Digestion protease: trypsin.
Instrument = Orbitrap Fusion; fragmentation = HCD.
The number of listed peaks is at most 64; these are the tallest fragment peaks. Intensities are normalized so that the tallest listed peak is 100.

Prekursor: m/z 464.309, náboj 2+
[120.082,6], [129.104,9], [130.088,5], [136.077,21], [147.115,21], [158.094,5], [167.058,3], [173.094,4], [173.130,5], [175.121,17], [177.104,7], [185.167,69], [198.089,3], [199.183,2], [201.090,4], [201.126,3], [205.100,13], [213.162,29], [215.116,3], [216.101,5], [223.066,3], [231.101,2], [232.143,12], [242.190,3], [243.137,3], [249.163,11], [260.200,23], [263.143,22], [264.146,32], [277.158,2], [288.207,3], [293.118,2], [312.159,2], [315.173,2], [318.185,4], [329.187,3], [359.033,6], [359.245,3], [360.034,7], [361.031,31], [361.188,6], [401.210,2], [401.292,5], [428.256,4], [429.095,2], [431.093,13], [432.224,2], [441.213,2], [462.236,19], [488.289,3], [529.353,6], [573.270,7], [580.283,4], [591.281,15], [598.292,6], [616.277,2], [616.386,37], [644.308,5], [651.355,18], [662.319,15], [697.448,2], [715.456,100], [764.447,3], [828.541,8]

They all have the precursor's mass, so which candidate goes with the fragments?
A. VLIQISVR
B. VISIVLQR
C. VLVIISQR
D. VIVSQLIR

Candidate D, VIVSQLIR. Number of matched b and y ions: 4 for A, 4 for B, 5 for C and 8 for D.

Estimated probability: 99%
Marked peaks: y(1)-NH3 = 158.094, y(1) = 175.121, a(2) = 185.167, int SQ-H2O = 198.089, b(2) = 213.162, int SQ = 216.101, y(2) = 288.207, int VSQ = 315.173, int SQL = 329.187, y(3) = 401.292, int IVSQ = 428.256, y(4) = 529.353, y(5) = 616.386, y(6)-H2O = 697.448, y(6) = 715.456, y(7) = 828.541